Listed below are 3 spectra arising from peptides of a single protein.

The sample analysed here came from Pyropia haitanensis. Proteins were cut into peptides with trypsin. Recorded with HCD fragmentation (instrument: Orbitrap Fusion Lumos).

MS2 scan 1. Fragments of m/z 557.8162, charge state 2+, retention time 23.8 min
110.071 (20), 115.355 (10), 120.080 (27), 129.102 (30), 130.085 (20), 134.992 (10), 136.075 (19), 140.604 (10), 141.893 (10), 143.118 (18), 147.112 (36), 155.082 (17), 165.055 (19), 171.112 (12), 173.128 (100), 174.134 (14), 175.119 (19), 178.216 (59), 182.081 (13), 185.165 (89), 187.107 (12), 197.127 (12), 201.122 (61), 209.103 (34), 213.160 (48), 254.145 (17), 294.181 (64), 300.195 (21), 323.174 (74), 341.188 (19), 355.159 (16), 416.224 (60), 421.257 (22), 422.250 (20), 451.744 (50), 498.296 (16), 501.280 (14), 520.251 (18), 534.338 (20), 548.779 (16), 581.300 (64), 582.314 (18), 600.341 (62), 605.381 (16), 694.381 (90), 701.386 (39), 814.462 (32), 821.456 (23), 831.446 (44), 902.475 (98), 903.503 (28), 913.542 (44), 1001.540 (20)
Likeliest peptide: LVAHLASEFK, probability 0.99
Peak annotations: imm H (110.071), imm F (120.080), y1-H2O (129.102), y1-NH3 (130.085), internal VA-CO (143.118), y1 (147.112), internal VA (171.112), a2 (185.165), internal AH (209.103), b2 (213.160), y2 (294.181), y7^2 (416.224), b4 (421.257), y8^2 (451.744), y9^2 (501.280), b5 (534.338), y5 (581.300), b6 (605.381), y6 (694.381), b8 (821.456), y7 (831.446), y8 (902.475), y9 (1001.540)
Likely also present: TVVLTPEQVK/2 at m/z 557.33, with b2 (201.122), b3 (300.195), y5 (600.341), y6 (701.386), y8 (913.542)

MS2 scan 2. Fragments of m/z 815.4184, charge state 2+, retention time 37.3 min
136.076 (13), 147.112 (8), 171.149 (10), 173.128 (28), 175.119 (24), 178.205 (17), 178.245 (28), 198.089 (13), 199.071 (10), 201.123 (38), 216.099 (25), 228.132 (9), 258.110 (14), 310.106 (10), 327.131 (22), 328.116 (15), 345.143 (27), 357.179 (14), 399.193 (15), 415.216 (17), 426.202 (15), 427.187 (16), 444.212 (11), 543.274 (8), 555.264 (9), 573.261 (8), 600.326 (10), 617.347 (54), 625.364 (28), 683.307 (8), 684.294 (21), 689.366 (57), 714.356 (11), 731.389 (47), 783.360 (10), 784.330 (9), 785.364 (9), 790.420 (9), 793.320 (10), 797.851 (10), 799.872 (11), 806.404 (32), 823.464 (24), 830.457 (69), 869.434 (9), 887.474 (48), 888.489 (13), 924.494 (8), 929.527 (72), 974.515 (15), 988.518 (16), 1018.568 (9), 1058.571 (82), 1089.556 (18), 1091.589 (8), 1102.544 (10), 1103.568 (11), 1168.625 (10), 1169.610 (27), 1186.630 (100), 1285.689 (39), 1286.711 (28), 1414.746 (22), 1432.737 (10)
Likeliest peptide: QSEVQEVVNPIMTR, probability 0.99
Peak annotations: y1 (175.119), b2-H2O (198.089), b2-NH3 (199.071), b2 (216.099), internal QE (258.110), b3-H2O (327.131), b3-NH3 (328.116), b3 (345.143), internal EVQ (357.179), b4-H2O (426.202), b4-NH3 (427.187), b4 (444.212), y5-NH3 (600.326), y5 (617.347), b6-H2O (683.307), y6-NH3 (714.356), y6 (731.389), b7-NH3 (783.360), y7 (830.457), y8 (929.527), y9 (1058.571), y10-H2O (1168.625), y10-NH3 (1169.610), y10 (1186.630), y11 (1285.689), y12 (1414.746)

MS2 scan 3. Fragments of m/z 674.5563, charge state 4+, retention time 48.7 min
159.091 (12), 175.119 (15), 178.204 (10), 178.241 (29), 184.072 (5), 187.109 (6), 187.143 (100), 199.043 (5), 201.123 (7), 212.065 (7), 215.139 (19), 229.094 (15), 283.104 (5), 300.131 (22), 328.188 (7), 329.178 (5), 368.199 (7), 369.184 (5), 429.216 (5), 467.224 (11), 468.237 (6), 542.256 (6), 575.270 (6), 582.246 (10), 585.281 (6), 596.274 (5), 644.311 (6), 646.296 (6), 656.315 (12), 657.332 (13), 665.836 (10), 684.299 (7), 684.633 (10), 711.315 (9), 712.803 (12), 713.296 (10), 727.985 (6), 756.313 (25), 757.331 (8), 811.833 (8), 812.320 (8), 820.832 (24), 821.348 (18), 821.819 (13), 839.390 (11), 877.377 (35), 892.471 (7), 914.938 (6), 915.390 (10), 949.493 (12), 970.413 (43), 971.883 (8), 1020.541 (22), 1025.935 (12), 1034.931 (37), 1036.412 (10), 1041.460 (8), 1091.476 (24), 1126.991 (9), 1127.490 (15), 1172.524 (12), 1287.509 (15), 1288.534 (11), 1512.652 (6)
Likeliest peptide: TINNALEWLESHDMSDKEDYER, probability 0.99
Peak annotations: imm W (159.091), y1 (175.119), a2 (187.143), b2 (215.139), internal NN (229.094), internal NNA (300.131), b3 (329.178), internal LEW (429.216), y3 (467.224), y4 (582.246), y11^2 (712.803), y17^3 (727.985), y12^2 (756.313), y13-H2O^2 (811.833), y13-NH3^2 (812.320), y13^2 (820.832), y6 (839.390), y14^2 (877.377), y15^2 (970.413), y16-H2O^2 (1025.935), y16^2 (1034.931), y8 (1041.460), y17^2 (1091.476), y18^2 (1126.991), y18^2+i (1127.490), y10 (1287.509)

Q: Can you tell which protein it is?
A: Heat shock protein 70-2 (HSP70-2, V9VFS4).

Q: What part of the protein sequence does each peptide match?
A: LVAHLASEFK (243-252), TINNALEWLESHDMSDKEDYER (580-601), QSEVQEVVNPIMTR (603-616).

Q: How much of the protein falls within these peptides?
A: The peptides cover 46 of the 668 residues, i.e. 7%.